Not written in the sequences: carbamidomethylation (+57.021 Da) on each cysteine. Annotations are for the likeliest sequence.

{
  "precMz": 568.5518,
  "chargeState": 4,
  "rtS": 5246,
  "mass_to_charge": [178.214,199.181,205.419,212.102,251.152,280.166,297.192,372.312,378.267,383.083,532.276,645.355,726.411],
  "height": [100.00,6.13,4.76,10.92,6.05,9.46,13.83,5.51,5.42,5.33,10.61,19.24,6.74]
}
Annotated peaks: 532.276 y4, 645.355 y5 +L, 251.152 b2 +LH
Peptide call: LHSVCTLSK[GG]MLEILEQQK
Probability: 0.60
Runners-up: none of these, probability 0.40
Precursor neutral mass: 2270.178 Da

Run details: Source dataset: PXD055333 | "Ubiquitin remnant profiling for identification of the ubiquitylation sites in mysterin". The sample analysed here came from Homo sapiens. Recorded for this sample: strain: HEK293T; material: cells; genotype: mysterin wild type overexpression; extract: K-ε-GG ubiquitin remnant peptide enrichment. For digestion, trypsin was used. Fragmentation by HCD; spectra measured on Orbitrap Fusion Lumos.